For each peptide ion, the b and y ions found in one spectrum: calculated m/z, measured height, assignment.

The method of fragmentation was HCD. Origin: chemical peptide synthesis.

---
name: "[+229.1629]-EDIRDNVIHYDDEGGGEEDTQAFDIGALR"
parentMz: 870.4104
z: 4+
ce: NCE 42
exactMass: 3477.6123
ions:
  175.119: 400  # y1
  288.203: 80  # y2
  359.213: 90  # b1
  372.216: 20  # b4²⁺
  416.262: 330  # y4
  429.730: 90  # b5²⁺
  441.240: 60  # b9³⁺
  474.240: 990  # b2
  486.751: 160  # b6²⁺
  529.346: 1000  # y5
  533.937: 110  # b11³⁺
  536.285: 350  # b7²⁺
  572.279: 190  # b12³⁺
  587.324: 60  # b3
  592.827: 460  # b8²⁺
  615.294: 30  # b13³⁺
  634.301: 50  # b14³⁺
  644.373: 290  # y6
  653.308: 70  # b15³⁺
  661.357: 520  # b9²⁺
  672.315: 40  # b16³⁺
  715.329: 20  # b17³⁺
  742.888: 80  # b10²⁺
  791.441: 310  # y7
  800.402: 200  # b11²⁺
  857.915: 260  # b12²⁺
  862.478: 370  # y8
  922.437: 50  # b13²⁺
  950.947: 40  # b14²⁺
  972.495: 60  # b6
  979.458: 30  # b15²⁺
  990.537: 110  # y9
  1007.969: 40  # b16²⁺
  1071.563: 80  # b7
  1091.584: 80  # y10
  1184.647: 100  # b8
  1206.611: 40  # y11

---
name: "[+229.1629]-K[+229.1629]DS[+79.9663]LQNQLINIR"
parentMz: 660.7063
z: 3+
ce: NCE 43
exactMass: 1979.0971
ions:
  175.119: 920  # y1
  288.203: 160  # y2
  294.218: 100  # b1²⁺
  351.731: 1000  # b2²⁺
  402.246: 200  # y3
  515.330: 250  # y4
  555.802: 60  # b5²⁺
  587.428: 50  # b1
  612.823: 40  # b6²⁺
  676.852: 40  # b7²⁺
  702.455: 90  # b2
  756.473: 90  # y6
  870.516: 170  # y7
  982.537: 30  # b4
  998.574: 80  # y8
  1111.658: 60  # y9

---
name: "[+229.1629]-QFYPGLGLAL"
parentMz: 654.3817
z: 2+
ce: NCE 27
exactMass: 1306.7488
ions:
  132.102: 50  # y1
  203.139: 250  # y2
  373.245: 30  # y4
  505.297: 40  # b2
  668.361: 430  # b3
  822.435: 260  # b5
  935.519: 160  # b6
  992.540: 1000  # b7
  1105.624: 160  # b8
  1176.661: 30  # b9

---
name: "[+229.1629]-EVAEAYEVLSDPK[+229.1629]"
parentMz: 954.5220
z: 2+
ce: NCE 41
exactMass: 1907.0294
ions:
  359.213: 460  # b1
  376.276: 170  # y1
  458.281: 260  # b2
  473.328: 1000  # y2
  529.318: 220  # b3
  588.355: 10  # y3
  658.361: 350  # b4
  675.387: 20  # y4
  729.398: 260  # b5
  788.472: 10  # y5
  892.461: 110  # b6
  1021.504: 140  # b7
  1120.572: 30  # b8

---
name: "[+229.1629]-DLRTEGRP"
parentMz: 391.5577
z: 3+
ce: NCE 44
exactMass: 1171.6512
ions:
  116.071: 400  # y1
  272.172: 20  # y2
  307.695: 50  # b3²⁺
  329.193: 260  # y3
  345.197: 1000  # b1
  358.196: 40  # y6²⁺
  414.738: 350  # y7²⁺
  422.740: 40  # b5²⁺
  451.251: 20  # b6²⁺
  458.236: 110  # y4
  458.281: 60  # b2
  529.301: 20  # b7²⁺
  559.283: 230  # y5

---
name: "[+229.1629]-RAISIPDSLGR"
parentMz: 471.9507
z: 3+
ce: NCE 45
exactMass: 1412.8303
ions:
  175.119: 480  # y1
  193.639: 350  # b1²⁺
  229.158: 160  # b2²⁺
  232.140: 130  # y2
  285.700: 80  # b3²⁺
  322.672: 20  # y6²⁺
  329.216: 310  # b4²⁺
  345.224: 70  # y3
  385.758: 70  # b5²⁺
  386.271: 170  # b1
  432.257: 1000  # y4
  457.308: 150  # b2
  491.798: 270  # b7²⁺
  535.314: 30  # b8²⁺
  547.283: 450  # y5
  570.393: 80  # b3
  644.336: 500  # y6
  657.424: 220  # b4
  757.420: 20  # y7
  770.509: 50  # b5
  844.452: 30  # y8
  957.536: 20  # y9
  982.588: 60  # b7
  1028.573: 20  # y10

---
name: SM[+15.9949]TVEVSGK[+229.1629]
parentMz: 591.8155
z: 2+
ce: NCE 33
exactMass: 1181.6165
ions:
  235.075: 350  # b2
  336.122: 270  # b3
  376.276: 120  # y1
  433.297: 360  # y2
  435.191: 90  # b4
  520.329: 1000  # y3
  564.233: 80  # b5
  619.398: 590  # y4
  748.440: 950  # y5
  847.509: 180  # y6
  948.556: 230  # y7

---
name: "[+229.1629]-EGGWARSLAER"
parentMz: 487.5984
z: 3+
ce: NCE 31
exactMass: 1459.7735
ions:
  175.119: 680  # y1
  304.162: 20  # y2
  359.213: 60  # b1
  366.212: 10  # y6²⁺
  375.199: 100  # y3
  401.730: 10  # y7²⁺
  416.234: 20  # b2
  443.740: 110  # b6²⁺
  473.256: 170  # b3
  543.798: 100  # b8²⁺
  551.791: 140  # y10²⁺
  575.315: 230  # y5
  579.317: 260  # b9²⁺
  643.838: 1000  # b10²⁺
  659.335: 170  # b4
  730.372: 70  # b5

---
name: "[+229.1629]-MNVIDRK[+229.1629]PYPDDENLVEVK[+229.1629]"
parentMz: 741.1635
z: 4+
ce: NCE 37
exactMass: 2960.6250
ions:
  361.211: 34  # b1
  376.276: 598  # y1
  439.269: 23  # b7³⁺
  465.795: 11  # y6²⁺
  475.254: 34  # b2
  475.344: 529  # y2
  479.771: 46  # b6²⁺
  525.974: 46  # b9³⁺
  558.325: 11  # b10³⁺
  574.322: 57  # b3
  596.667: 379  # b11³⁺
  604.387: 931  # y3
  635.010: 644  # b12³⁺
  658.400: 57  # b7²⁺
  678.024: 230  # b13³⁺
  687.406: 34  # b4
  703.455: 494  # y4
  716.038: 1000  # b14³⁺
  720.740: 23  # y14³⁺
  753.733: 287  # b15³⁺
  786.756: 80  # b16³⁺
  788.458: 92  # b9²⁺
  802.433: 184  # b5
  816.539: 46  # y5
  829.800: 69  # y17³⁺
  836.984: 11  # b10²⁺
  894.498: 115  # b11²⁺
  952.011: 207  # b12²⁺
  958.534: 23  # b6
  1002.556: 57  # y13²⁺
  1016.532: 115  # b13²⁺
  1073.554: 471  # b14²⁺
  1130.096: 80  # b15²⁺
  1174.652: 23  # y8
  1179.630: 23  # b16²⁺

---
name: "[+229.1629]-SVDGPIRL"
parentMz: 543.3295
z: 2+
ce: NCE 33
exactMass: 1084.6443
ions:
  317.202: 36  # b1
  416.271: 36  # b2
  477.782: 127  # b7²⁺
  531.298: 1000  # b3
  555.361: 927  # y5
  588.319: 164  # b4
  670.388: 18  # y6
  769.457: 18  # y7
  798.456: 55  # b6

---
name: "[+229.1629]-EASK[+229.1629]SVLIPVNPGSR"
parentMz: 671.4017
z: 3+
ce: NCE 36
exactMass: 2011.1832
ions:
  175.119: 160  # y1
  262.151: 10  # y2
  359.213: 120  # b1
  363.698: 50  # y7²⁺
  416.225: 160  # y4
  430.250: 50  # b2
  437.774: 90  # b4²⁺
  481.290: 220  # b5²⁺
  530.268: 50  # y5
  530.824: 540  # b6²⁺
  587.366: 1000  # b7²⁺
  629.337: 40  # y6
  643.908: 860  # b8²⁺
  692.434: 40  # b9²⁺
  726.389: 820  # y7
  741.968: 90  # b10²⁺
  748.462: 30  # y12²⁺
  791.978: 50  # y13²⁺
  798.990: 110  # b11²⁺
  827.496: 120  # y14²⁺
  839.473: 160  # y8
  874.540: 10  # b4
  919.543: 50  # b14²⁺
  952.557: 190  # y9
  961.572: 20  # b5
  1051.626: 50  # y10
  1060.640: 30  # b6
  1138.658: 70  # y11
  1173.724: 60  # b7
  1286.808: 60  # b8